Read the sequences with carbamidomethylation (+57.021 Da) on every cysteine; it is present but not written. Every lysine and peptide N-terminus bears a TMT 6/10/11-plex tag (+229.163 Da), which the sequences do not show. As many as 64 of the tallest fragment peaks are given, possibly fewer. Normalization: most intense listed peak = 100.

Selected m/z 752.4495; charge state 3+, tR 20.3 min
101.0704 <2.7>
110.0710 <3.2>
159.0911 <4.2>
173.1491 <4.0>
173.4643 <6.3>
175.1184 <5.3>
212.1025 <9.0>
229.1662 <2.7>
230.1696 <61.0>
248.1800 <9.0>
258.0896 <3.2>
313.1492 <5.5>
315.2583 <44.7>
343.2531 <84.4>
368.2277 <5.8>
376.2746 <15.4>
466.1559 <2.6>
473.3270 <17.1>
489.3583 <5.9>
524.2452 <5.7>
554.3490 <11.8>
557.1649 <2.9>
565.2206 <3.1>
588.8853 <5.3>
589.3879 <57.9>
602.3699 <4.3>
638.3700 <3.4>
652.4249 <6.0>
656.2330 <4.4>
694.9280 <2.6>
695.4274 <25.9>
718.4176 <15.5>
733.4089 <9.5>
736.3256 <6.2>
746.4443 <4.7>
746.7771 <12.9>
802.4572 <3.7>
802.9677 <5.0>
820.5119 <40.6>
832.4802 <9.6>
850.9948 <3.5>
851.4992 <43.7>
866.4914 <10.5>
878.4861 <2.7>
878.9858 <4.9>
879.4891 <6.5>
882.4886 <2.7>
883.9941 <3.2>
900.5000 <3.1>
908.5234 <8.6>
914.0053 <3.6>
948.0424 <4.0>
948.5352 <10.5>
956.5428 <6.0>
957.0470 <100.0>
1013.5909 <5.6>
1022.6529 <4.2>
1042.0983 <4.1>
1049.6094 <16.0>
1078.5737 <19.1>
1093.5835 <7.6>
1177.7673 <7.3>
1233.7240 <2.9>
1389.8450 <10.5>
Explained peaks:
212.1025  internal PN
230.1696  tag ion
313.1492  internal NPT
315.2583  a1
343.2531  b1
376.2746  y1
489.3583  y2
524.2452  internal PNPTN
554.3490  b3
589.3879  y6++
638.3700  y13+++
652.4249  y3
695.4274  y8++
718.4176  b9++
746.4443  precursor-H2O+++
746.7771  precursor-NH3+++
802.4572  b11++
802.9677  y10++
820.5119  y5
851.4992  y11++
866.4914  b6
882.4886  internal PTNPDK
883.9941  b12++
908.5234  y12++
948.0424  y13-H2O++
948.5352  y13-NH3++
957.0470  y13++
1078.5737  b8
1177.7673  y6
1389.8450  y8
Interpretation: IPNPTNPDKPAYLK
How sure: 0.99
Mods: only the fixed ones
Theoretical neutral mass: 2254.3294 Da
Precursor mass error: -1.2 ppm
Matched intensity: 78%
Bond coverage: 10 of 13
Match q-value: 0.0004
Protein match: Mitochondrial GTPase 2-like protein (CTHT_0030040, G0S8I8)
Protein positions: 836-849
Stretches of unproven order: T5-N6, P7-D8, P10-A11

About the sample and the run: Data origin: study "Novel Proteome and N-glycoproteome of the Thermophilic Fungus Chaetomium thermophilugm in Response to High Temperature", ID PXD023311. The sample was prepared from Thermochaetoides thermophila. The sample: strain: CGMCC 3.17990; material: mycelium; medium: CCM medium; time: 3 days growth; temperature: 30, 50 and 55 °C mixed in one TMT set; fraction: 2. The enzyme used for digestion was trypsin. Spectra were acquired by HCD fragmentation; the instrument was Q Exactive Plus.